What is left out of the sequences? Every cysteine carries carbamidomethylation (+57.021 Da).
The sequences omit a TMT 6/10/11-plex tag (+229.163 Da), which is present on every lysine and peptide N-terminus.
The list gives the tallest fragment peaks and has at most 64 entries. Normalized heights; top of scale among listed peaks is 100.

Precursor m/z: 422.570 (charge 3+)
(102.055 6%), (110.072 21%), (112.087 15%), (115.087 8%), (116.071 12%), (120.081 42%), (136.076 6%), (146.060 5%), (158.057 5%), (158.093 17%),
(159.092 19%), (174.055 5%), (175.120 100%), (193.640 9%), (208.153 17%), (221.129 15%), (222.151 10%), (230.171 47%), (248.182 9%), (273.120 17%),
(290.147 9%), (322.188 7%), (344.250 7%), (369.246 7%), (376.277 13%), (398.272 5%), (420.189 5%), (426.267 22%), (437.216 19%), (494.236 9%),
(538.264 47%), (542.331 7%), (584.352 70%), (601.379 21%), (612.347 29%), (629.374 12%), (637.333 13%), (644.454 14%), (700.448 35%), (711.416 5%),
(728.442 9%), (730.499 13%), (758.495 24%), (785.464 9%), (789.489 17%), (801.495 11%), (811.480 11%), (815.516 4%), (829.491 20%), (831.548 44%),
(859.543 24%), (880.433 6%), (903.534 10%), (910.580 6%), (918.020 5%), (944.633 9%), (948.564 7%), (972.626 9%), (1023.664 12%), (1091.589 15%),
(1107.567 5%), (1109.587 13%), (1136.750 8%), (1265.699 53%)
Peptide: RGWVTFDR (very strong)
Mods: only the fixed ones
Molecular formula: C55[13C]4H89N16[15N]O14
Calculated monoisotopic mass: 1264.6879 Da
Share of listed intensity explained: 57%
Bonds covered: 7 of 7
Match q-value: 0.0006
Protein match: Serrate RNA effector molecule homolog (SRRT, Q9BXP5)
Species: Homo sapiens
Residues the ladder does not order: none
Assigned peaks: 175.120 is y1, 290.147 is y2, 437.216 is y3, 538.264 is y4, 637.333 is y5, 880.433 is y7, 193.640 is b1^2+, 222.151 is b2^2+, 629.374 is b3, 728.442 is b4, 829.491 is b5, 1091.589 is b7, 158.093 is y1-NH3, 273.120 is y2-NH3, 420.189 is y3-NH3, 426.267 is b2-NH3, 612.347 is b3-NH3, 711.416 is b4-NH3, 811.480 is b5-H2O, 601.379 is a3, 700.448 is a4, 801.495 is a5, 1265.699 is precursor, 112.087 is imm(R-NH3), 120.081 is imm(F), 159.092 is imm(W), 230.171 is cleaved tag

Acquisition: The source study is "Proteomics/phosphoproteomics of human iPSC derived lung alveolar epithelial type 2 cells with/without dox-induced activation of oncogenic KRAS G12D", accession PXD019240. The sample comes from Homo sapiens. Sample conditions: strain: iPSC line with NKX2-1 GFP and SFTPC tdTomato reporters; material: iPSC-derived alveolar epithelial type 2 cells; genotype: doxycycline-inducible KRAS G12D in AAVS1; extract: whole proteome; tmt mix: doxycycline vs vehicle. Proteolytic enzyme: trypsin. The peptides were measured on Q Exactive HF-X. These are deconvoluted peaks, so an ion of higher charge, the precursor included, can appear at its 1+ m/z.